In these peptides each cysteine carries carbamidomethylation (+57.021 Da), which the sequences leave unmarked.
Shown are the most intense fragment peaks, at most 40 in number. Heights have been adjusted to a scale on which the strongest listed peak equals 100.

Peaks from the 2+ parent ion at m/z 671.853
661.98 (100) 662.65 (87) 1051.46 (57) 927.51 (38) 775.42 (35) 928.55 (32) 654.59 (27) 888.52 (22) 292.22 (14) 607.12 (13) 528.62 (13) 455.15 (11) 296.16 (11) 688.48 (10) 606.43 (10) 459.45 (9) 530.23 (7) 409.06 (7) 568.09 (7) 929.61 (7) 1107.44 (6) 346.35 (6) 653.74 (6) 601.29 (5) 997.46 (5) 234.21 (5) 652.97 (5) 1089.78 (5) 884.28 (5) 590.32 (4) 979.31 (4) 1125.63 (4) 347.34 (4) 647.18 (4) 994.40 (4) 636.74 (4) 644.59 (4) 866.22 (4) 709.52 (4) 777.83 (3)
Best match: YQYLSSAAIQAK
Probability: 99%
PTMs: none
Calculated mass: 1341.6929 Da
Intensity explained: 49%
Backbone bonds with an ion: 10 of 11
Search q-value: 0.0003
Measured neutral mass: 1341.691 Da
Residues the ladder does not order: A11-K12
Ion assignments:
292.22 → b2
346.35 → y3
455.15 → b3
459.45 → y4
530.23 → y5
568.09 → b4
590.32 → y11++
601.29 → y6
662.65 → parent-H2O++
688.48 → y7
775.42 → y8
884.28 → b8
888.52 → y9
997.46 → b9
1051.46 → y10
1107.44 → b10-H2O
1125.63 → b10

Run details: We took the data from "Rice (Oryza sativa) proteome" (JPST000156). This one is from Oryza sativa. Conditions of this sample: material: undifferentiated cultured cells; extract: tryptic digest. The proteins were cleaved with trypsin. Data acquired on LTQ Orbitrap. MS2 resolution: low (0.5 m/z tolerance).